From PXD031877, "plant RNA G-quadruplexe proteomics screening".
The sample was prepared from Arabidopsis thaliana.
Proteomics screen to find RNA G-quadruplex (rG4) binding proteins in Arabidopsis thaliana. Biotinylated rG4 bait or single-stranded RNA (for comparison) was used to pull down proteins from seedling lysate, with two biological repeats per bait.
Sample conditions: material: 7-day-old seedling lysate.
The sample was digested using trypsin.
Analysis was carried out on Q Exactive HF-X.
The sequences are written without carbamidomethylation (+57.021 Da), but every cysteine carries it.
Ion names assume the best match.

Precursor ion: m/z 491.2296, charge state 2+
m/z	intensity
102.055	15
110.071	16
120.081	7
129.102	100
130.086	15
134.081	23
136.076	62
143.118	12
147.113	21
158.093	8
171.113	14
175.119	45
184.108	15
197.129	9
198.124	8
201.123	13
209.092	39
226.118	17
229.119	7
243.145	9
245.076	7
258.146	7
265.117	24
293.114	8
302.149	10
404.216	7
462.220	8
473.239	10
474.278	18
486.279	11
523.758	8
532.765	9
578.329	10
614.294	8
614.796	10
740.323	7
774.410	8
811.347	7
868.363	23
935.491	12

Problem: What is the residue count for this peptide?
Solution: 9 residues in total.

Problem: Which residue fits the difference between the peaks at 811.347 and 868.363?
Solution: Gap: 57.016 | Match: glycine (G) | Residue mass: 57.021

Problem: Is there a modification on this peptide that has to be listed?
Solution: No modification to report.

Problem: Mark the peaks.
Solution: 102.055: imm E; 129.102: y1-H2O; 130.086: y1-NH3; 136.076: imm Y; 143.118: a2; 147.113: y1; 171.113: b2; 258.146: y2-H2O; 462.220: y4; 811.347: y7; 868.363: y8

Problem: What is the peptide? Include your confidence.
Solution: IGAYDDAEK
Posterior probability: 99%

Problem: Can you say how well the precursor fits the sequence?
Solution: Error in ppm: -0.5 (calculated m/z 491.2298).

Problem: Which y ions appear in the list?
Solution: y1, y4, y7 and y8.